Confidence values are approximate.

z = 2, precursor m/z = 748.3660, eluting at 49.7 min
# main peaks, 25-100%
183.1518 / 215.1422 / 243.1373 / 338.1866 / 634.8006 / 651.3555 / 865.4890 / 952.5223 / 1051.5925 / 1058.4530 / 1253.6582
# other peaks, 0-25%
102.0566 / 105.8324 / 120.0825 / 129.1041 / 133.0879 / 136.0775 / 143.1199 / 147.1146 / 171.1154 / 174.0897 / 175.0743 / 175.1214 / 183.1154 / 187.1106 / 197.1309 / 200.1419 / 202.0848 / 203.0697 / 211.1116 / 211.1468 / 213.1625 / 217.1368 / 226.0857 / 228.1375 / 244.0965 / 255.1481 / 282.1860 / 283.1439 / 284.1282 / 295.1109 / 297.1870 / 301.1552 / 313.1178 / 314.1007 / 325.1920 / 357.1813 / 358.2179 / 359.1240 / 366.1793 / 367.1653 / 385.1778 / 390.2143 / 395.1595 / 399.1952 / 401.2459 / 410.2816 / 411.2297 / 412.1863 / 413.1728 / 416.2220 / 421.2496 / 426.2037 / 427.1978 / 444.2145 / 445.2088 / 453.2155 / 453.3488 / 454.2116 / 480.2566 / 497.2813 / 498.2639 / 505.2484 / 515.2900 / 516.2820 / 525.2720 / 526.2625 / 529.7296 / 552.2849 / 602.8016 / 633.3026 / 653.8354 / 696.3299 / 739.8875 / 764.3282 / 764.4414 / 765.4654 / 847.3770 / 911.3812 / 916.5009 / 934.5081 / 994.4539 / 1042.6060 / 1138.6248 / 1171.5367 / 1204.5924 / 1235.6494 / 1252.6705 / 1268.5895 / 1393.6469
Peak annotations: 634.8006 (y11²⁺), 1058.4530 (y9), 228.1375 (b2), 994.4539 (y9-CH4SO), 911.3812 (y8), 175.1214 (y1), 390.2143 (y4), 1268.5895 (y11), 325.1920 (b3), 602.8016 (y11-CH4SO²⁺), 1204.5924 (y11-CH4SO), 633.3026 (y6), 847.3770 (y8-CH4SO), 211.1116 (b2-NH3), 529.7296 (y9²⁺), 1171.5367 (y10), 120.0825 (F immonium), 200.1419 (a2), 421.2496 (b4-NH3)
Sequence: LNPIFM(+15.99)MQDSGAR
Match confidence: 75%
Also possible: LNPIFMM(+15.99)QDSGAR 25%
Organism: Brochothrix thermosphacta
Precursor neutral mass: 1494.717 Da
Probably mixed in: LENSVSTIVVDYR (2+), giving 243.1373 (b2), 338.1866 (y2), 357.1813 (b3), 444.2145 (b4), 453.2155 (y3), 552.2849 (y4), 651.3555 (y5), 764.4414 (y6), 865.4890 (y7), 952.5223 (y8), 1051.5925 (y9), 1138.6248 (y10), 1252.6705 (y11)

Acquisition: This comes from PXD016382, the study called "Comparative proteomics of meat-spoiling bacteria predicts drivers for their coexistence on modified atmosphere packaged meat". Sample details: material: bacterial cells; medium: meat simulation medium; time: exponential growth phase. Proteins were digested with trypsin. Setup: Q Exactive HF-X, HCD.